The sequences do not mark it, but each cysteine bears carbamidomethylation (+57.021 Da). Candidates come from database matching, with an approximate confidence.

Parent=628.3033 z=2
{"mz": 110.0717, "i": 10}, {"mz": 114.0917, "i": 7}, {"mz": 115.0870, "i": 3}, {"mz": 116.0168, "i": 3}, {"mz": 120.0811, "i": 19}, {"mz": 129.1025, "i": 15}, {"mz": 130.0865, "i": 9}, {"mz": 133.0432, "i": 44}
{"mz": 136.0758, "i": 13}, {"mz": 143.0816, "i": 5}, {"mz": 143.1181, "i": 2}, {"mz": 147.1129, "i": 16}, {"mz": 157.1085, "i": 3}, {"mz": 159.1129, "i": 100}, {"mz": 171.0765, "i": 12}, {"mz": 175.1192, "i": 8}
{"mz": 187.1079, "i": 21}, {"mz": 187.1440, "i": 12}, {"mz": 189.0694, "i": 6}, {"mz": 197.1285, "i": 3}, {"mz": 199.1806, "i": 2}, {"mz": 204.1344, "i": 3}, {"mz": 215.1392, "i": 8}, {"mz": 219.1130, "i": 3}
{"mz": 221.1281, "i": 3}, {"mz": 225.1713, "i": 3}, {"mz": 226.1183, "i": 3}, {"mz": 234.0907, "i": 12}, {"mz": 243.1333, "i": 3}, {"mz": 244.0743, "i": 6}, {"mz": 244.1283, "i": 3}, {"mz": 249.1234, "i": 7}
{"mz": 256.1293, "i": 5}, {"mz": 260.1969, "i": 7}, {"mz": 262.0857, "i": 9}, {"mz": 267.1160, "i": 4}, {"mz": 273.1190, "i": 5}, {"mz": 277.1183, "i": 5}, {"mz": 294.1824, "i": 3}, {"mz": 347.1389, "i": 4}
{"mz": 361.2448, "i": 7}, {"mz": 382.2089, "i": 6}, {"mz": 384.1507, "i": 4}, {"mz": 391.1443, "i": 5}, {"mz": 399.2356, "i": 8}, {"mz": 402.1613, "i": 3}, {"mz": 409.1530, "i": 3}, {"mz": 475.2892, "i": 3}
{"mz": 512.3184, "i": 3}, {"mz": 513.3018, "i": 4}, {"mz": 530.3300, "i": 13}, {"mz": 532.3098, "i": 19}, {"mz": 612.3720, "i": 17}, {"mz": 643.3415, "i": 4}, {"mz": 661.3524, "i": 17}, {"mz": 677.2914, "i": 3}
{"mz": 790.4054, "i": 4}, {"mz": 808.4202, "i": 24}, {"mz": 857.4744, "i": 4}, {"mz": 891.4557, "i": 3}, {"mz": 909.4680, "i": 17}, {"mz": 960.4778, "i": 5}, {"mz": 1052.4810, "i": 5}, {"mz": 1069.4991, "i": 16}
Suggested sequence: SVCTFEGNTLK
Est. probability: 99%
Modified residues: only the fixed ones; Monoisotopic mass: 1254.5914 Da; Mass error: +0.5 ppm; Explained intensity: 72%; Bond coverage: 9 of 10; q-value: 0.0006; Observed mass: 1254.592 Da
Fragment ions:
120.08	Imm-F
129.10	y1-H2O
130.09	y1-NH3
133.04	Imm-C(cam)
147.11	y1
159.11	a2
187.11	b2
187.14	int. TL-CO
197.13	int. TL-H2O
215.14	int. TL
221.13	int. TF-CO
234.09	int. CT-CO
244.07	int. CT-H2O
249.12	int. TF
260.20	y2
262.09	int. CT
273.12	int. GNT
277.12	int. FE
347.14	b3
361.24	y3
391.14	int. CTF-H2O
402.16	int. EGNT
409.15	int. CTF
475.29	y4
532.31	y5
643.34	y6-H2O
661.35	y6
790.41	y7-H2O
808.42	y7
891.46	y8-H2O
909.47	y8
1052.48	y9-NH3
1069.50	y9

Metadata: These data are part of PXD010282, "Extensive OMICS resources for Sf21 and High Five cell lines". Species in the dataset: Spodoptera frugiperda and Trichoplusia ni. Peptides were generated by digestion with trypsin. Multiply charged fragments may be listed at their singly charged m/z, since the data were charge-deconvoluted.